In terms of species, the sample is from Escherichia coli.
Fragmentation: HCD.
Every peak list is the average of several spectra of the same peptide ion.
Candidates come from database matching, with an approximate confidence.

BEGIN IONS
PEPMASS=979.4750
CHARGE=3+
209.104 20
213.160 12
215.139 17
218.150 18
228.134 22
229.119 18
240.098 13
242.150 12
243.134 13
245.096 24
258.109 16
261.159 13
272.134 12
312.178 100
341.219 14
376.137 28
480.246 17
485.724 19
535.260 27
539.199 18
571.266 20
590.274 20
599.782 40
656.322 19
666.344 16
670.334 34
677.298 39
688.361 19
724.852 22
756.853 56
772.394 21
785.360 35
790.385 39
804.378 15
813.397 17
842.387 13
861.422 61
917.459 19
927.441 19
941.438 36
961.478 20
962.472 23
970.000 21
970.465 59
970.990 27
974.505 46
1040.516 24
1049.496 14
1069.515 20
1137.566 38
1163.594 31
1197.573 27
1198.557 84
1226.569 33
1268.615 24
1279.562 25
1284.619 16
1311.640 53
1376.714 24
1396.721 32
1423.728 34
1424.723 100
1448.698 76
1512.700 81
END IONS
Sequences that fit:
- DRPMAVN(+0.98)GQVEILPM(+15.99)MYLALSYDHR, favoured, 65%
- DRPMAVN(+0.98)GQVEILPMM(+15.99)YLALSYDHR, outside chance, 30%
Localization is not certain.
From protein: Dihydrolipoyllysine-residue succinyltransferase component of 2-oxoglutarate dehydrogenase complex (sucB, P0AFG6)
Marked peaks, assuming the first:
m/z 215.139: internal-EI-CO
m/z 228.134: internal-QV
m/z 229.119: internal-VE
m/z 243.134: internal-EI
m/z 245.096: internal-PM(+15.99)
m/z 272.134: b2
m/z 312.178: y2
m/z 376.137: internal-PM(+15.99)M
m/z 485.724: b9^2+
m/z 535.260: b10^2+
m/z 539.199: internal-PM(+15.99)MY
m/z 571.266: b5
m/z 590.274: y4
m/z 599.782: b11^2+
m/z 656.322: b12^2+
m/z 670.334: b6
m/z 677.298: y5
m/z 724.852: y12-CH4SO^2+
m/z 756.853: y12^2+
m/z 785.360: b7
m/z 790.385: y6
m/z 813.397: y13^2+
m/z 842.387: b8
m/z 861.422: y7
m/z 974.505: y8
m/z 1069.515: b10
m/z 1137.566: y9
m/z 1198.557: b11
m/z 1268.615: y10
m/z 1284.619: y22^2+
m/z 1311.640: b12
m/z 1396.721: a13
m/z 1424.723: b13
m/z 1448.698: y12-CH4SO
m/z 1512.700: y12